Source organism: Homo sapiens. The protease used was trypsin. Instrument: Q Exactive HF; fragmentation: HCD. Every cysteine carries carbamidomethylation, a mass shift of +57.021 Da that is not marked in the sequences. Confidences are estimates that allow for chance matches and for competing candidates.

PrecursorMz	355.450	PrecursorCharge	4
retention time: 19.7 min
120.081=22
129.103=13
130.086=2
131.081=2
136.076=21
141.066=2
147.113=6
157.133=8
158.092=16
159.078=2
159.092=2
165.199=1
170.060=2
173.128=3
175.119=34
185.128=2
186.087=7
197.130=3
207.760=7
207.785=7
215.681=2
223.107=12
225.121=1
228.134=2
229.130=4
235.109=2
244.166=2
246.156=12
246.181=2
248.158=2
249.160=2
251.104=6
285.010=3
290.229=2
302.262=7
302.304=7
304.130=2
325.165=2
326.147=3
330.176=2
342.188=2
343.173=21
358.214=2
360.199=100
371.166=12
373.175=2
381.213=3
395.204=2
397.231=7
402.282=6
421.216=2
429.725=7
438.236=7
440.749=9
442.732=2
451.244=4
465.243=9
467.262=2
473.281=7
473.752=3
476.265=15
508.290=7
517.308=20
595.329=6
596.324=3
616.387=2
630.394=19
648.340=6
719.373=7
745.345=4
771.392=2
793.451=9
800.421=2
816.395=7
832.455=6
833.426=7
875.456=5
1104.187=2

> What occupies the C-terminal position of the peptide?
R = arginine.

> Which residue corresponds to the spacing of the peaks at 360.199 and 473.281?
The difference is 113.082, which corresponds to leucine or isoleucine (L/I), residue mass 113.084.

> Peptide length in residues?
Its length is 12 residues.

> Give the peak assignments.
y1 175.12; y2 246.16; y3 360.20; y4 473.28; b2 2+ 129.10; b5 648.34; b6 2+ 381.21; b7 875.46; b7 2+ 438.24; b8 2+ 473.75; y1-NH3 158.09; y2-NH3 229.13; y3-H2O 342.19; y3-NH3 343.17; b7-NH3 2+ 429.73; b8-NH3 2+ 465.24; int(NA) 186.09; int(LN) 228.13; imm(F) 120.08

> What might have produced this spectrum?
* KKDFELNALNAR | high, 99%
Apparently also in the isolation window: LASYLDKVR, 3+, precursor 355.54. Ions: b2 185.13; y3 402.28; y4 517.31; y5 630.39; y6 793.45